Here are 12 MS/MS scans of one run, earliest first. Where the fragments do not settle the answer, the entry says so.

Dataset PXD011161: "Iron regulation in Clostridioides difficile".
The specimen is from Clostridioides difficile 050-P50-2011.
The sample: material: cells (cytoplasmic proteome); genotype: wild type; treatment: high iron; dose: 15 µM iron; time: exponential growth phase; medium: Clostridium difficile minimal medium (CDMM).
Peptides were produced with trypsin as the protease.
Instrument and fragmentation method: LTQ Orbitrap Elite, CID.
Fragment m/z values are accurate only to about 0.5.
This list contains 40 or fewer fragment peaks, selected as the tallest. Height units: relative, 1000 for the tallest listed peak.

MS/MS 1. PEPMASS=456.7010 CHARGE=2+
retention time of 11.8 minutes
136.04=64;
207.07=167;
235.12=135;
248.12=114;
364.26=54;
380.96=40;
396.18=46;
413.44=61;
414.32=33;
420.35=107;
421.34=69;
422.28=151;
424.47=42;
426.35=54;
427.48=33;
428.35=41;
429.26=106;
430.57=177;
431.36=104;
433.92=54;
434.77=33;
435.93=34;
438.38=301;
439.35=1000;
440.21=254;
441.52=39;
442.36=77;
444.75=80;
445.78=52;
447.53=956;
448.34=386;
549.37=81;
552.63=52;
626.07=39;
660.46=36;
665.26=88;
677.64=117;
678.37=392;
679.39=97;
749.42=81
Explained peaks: a2 (207.07), b2 (235.12), y2 (248.12), b3 (364.26), y4 (420.35), precursor-H2O++ (447.53), y5 (549.37), y6-H2O (660.46), b6 (665.26), y6 (678.37), y6 iso1 (679.39), y7 (749.42)
Top hit: YAEEGN[Deamidated]TK
P(correct): 98%

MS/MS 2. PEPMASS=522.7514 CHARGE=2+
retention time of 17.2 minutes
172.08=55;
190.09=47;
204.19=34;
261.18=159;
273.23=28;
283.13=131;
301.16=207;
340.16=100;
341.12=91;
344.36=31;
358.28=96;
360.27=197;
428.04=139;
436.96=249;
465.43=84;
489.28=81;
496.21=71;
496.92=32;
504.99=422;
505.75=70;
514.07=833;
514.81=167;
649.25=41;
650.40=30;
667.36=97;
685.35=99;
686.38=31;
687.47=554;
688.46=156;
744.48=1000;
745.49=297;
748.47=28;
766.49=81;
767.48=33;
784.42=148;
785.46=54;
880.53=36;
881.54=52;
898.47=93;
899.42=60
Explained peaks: y2 (261.18), a3 (273.23), b3-H2O (283.13), b3 (301.16), b4-H2O (340.16), y6++ (344.36), b4 (358.28), y3 (360.27), y8++ (436.96), y9++ (465.43), y4 (489.28), precursor-H2O++ (514.07), b7-H2O (667.36), b7 (685.35), b7 iso1 (686.38), y6 (687.47), y6 iso1 (688.46), y7 (744.48), y7 iso1 (745.49), b8-H2O (766.49), b8 (784.42), b8 iso1 (785.46), b9-H2O (880.53), b9-NH3 (881.54), b9 (898.47), b9 iso1 (899.42)
Top hit: N[Deamidated]GQGPTEVNK
P(correct): 90%
Runners-up: NGQ[Deamidated]GPTEVNK, probability 5%
The fragments leave the site open.

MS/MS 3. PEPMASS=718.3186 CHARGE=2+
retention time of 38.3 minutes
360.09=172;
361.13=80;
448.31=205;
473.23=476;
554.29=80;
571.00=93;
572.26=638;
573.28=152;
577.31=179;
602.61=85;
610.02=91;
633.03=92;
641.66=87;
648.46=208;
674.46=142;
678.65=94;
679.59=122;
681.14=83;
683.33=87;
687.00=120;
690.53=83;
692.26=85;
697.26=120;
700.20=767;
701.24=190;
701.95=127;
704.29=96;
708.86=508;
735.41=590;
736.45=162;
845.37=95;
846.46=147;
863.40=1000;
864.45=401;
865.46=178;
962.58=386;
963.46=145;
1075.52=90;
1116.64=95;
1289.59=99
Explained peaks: b3 (360.09), y4 (448.31), b4 (473.23), b5-H2O (554.29), b5 (572.26), b5 iso1 (573.28), y5 (577.31), y6 (648.46), b6-NH3 (683.33), b6 (700.20), b6 iso1 (701.24), precursor-H2O++ (708.86), y7 (735.41), y7 iso1 (736.45), y8-H2O (845.37), y8-NH3 (846.46), y8 (863.40), y8 iso1 (864.45), y9 (962.58), y9 iso1 (963.46), y10 (1075.52), b10 (1116.64)
Top hit: DDELVQSAEEGDK at M+1
P(correct): 99%

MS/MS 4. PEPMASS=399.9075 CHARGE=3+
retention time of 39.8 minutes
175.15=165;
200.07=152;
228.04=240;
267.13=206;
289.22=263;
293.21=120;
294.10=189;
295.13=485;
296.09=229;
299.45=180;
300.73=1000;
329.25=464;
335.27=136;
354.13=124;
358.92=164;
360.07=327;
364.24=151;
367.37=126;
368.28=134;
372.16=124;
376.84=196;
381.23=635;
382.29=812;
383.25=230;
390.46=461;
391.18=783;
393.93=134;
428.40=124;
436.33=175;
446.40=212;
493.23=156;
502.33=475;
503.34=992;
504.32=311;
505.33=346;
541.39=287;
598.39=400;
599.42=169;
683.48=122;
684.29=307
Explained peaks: y6++ (300.73), y7++ or a3 (329.25), y3-NH3 (372.16), b8++ or y8-H2O++ (376.84), b4 or y4-H2O (428.40), y4 (446.40), y5 (503.34), y5 iso1 (504.32), b11++ (505.33), b5 (541.39), b6 (598.39), b6 iso1 (599.42)
Top hit: RLSALGPGGLSR[Methyl]
P(correct): 80%

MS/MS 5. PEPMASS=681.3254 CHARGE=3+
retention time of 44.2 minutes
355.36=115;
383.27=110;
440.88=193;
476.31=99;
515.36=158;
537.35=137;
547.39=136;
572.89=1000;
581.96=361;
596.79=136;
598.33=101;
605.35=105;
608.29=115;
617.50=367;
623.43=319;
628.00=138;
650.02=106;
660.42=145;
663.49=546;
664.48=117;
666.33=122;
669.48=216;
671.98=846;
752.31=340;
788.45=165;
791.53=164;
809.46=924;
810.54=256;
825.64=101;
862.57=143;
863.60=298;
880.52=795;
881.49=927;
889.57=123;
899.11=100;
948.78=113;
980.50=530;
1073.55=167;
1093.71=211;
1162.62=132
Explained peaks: y8++ (440.88), y9++ (476.31), b6 (515.36), b12-H2O++ (537.35), b13-H2O++ (572.89), b13++ (581.96), b7-H2O (598.33), y5-H2O (605.35), b14++ (617.50), y5 (623.43), y12++ (628.00), y13++ (663.49), b9 (788.45), y7-H2O (791.53), y7 (809.46), y7 iso1 (810.54), b18-H2O++ (825.64), y8-H2O (862.57), y8 (880.52), b10 (889.57), b19++ (899.11), b20++ or y19-H2O++ (948.78), b12-H2O (1073.55), b13 (1162.62)
Top hit: AGAVSETTATDSAAN[Deamidated]ATFEVK
P(correct): 85%

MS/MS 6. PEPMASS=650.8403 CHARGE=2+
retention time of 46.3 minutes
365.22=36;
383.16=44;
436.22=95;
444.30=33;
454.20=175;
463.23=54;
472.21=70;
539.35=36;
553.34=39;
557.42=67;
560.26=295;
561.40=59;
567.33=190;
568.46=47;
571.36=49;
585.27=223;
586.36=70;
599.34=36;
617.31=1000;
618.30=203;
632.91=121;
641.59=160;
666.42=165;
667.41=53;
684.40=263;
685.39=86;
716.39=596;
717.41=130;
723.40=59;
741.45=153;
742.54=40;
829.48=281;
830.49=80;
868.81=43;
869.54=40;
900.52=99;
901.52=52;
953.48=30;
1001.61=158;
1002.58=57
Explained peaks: b4-H2O (383.16), a5 (444.30), b5-H2O (454.20), y5 (463.23), b5 (472.21), a6 (557.42), y6 (560.26), y6 iso1 (561.40), b6-H2O (567.33), b6-H2O iso1 (568.46), b6 (585.27), y7-H2O (599.34), y7 (617.31), y7 iso1 (618.30), b7-H2O (666.42), b7 (684.40), b7 iso1 (685.39), y8 (716.39), y8 iso1 (717.41), b8-H2O (723.40), b8 (741.45), b8 iso1 (742.54), y9 (829.48), y9 iso1 (830.49), y10 (900.52), y10 iso1 (901.52), b10 (953.48), y11 (1001.61), y11 iso1 (1002.58)
Top hit: EGITAIVGPN[Deamidated]GSGK
P(correct): 95%

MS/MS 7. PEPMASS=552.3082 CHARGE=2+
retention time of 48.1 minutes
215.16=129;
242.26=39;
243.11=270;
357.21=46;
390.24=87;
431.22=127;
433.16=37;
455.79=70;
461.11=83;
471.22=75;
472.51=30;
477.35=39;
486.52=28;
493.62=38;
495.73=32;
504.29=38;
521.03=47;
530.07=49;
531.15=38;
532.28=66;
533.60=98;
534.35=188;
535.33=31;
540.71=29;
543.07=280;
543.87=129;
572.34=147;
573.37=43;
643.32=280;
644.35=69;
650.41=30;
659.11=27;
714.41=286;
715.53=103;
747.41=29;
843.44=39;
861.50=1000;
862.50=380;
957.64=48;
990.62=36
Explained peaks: a2 (215.16), y2-H2O (242.26), b2 (243.11), y3 (357.21), b3 (390.24), y8++ (431.22), a4 (433.16), b4 (461.11), y4 (471.22), y9++ (495.73), a5 (504.29), b5 (532.28), precursor-H2O++ (543.07), y5 (572.34), y5 iso1 (573.37), y6 (643.32), y6 iso1 (644.35), y7 (714.41), y7 iso1 (715.53), b7 (747.41), y8-H2O (843.44), y8 (861.50), y8 iso1 (862.50), b9 (957.64), y9 (990.62)
Top hit: IQ[Deamidated]FAATNPIK
P(correct): 99%

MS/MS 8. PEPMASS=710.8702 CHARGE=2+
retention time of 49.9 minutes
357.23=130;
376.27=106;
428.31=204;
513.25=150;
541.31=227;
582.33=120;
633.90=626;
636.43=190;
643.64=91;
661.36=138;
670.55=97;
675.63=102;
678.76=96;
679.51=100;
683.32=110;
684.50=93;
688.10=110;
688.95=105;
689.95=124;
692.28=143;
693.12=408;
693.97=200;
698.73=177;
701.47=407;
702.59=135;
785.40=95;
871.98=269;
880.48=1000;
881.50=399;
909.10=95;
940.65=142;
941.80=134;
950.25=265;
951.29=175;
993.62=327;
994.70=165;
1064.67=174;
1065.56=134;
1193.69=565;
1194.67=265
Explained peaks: b3 (357.23), y3 (376.27), b4 (428.31), b5 (541.31), y5 (636.43), y11++ (661.36), precursor-H2O++ (701.47), b7 (785.40), y7 (880.48), y7 iso1 (881.50), y8 (993.62), y8 iso1 (994.70), y9 (1064.67), y9 iso1 (1065.56), y10 (1193.69), y10 iso1 (1194.67)
Top hit: VQEAIN[Deamidated]EFLTQK
P(correct): 95%

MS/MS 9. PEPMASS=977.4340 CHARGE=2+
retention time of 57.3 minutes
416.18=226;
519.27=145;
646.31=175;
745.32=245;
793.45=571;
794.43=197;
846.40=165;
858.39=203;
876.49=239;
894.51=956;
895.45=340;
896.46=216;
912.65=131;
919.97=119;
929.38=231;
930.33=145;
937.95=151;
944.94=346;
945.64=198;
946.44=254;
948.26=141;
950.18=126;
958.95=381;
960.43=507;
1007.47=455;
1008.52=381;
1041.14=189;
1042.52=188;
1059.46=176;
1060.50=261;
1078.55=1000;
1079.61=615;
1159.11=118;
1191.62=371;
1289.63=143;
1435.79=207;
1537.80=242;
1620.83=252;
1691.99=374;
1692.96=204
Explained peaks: y4 (416.18), b5 (519.27), y6 (646.31), b7-NH3 (745.32), y7 (793.45), y7 iso1 (794.43), y16++ (846.40), b8-NH3 (858.39), y8-H2O (876.49), y8 (894.51), y8 iso1 (895.45), y17++ (919.97), b9-NH3 (929.38), b9-NH3 iso1 (930.33), b9 (946.44), y9 (1007.47), b10-NH3 (1042.52), b10 (1059.46), y10-H2O (1060.50), y10 (1078.55), y10 iso1 (1079.61), y11 (1191.62), b12-H2O (1289.63), b14 (1537.80), y15 (1620.83), y16 (1691.99), y16 iso1 (1692.96)
Top hit: NM[Oxidation]AGENEIALTFDDGPDK at M+1
P(correct): 99%

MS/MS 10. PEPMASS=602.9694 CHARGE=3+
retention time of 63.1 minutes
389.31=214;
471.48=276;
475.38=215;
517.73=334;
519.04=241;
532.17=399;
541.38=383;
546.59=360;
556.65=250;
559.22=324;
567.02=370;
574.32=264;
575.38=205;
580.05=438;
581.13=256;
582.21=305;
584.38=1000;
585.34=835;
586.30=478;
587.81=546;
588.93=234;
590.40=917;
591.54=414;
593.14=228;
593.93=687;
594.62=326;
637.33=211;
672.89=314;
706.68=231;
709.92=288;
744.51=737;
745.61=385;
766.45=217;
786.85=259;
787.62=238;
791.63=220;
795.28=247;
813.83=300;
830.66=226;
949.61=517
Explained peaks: y3 (389.31), b8++ (475.38), b9++ (532.17), y6 (744.51), y6 iso1 (745.61), y13++ (795.28), b14++ (830.66)
Top hit: TDFVNEENINQIIEK at M+1
P(correct): 65%

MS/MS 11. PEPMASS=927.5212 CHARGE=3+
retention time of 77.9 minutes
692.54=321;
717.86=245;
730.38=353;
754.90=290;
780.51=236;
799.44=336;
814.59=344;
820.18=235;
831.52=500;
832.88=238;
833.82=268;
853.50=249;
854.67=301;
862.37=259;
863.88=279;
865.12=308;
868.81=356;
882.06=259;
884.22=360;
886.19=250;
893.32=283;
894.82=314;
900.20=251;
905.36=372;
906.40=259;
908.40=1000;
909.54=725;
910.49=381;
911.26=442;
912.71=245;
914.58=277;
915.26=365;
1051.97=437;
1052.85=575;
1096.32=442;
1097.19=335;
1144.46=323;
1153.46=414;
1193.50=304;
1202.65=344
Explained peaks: b7 (692.54), y7 (730.38), y8 (831.52), b18++ (862.37), b24++ (1153.46), b25++ (1202.65)
Top hit: LGLPIVVLTNGESASAAEILTAAIVDNK at M+1
P(correct): 60%

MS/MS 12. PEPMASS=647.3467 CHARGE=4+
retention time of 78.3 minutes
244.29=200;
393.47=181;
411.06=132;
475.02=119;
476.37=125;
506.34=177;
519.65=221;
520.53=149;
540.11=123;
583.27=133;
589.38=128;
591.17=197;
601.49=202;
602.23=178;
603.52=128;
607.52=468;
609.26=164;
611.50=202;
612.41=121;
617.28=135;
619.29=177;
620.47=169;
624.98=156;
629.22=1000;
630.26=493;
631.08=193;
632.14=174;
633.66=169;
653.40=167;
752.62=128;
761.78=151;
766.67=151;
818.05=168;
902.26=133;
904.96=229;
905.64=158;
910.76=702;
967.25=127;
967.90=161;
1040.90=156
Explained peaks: y2 (244.29), y8++ (476.37), y4 (506.34), y10++ (589.38), y5 (653.40), b15-H2O++ (752.62), b15++ (761.78), y6 (766.67), b16++ (818.05), b18++ (910.76), b19++ (967.25), b20++ (1040.90)
Top hit: LRPGEPPTVESASSLLNALFFDPK at M+1
P(correct): 90%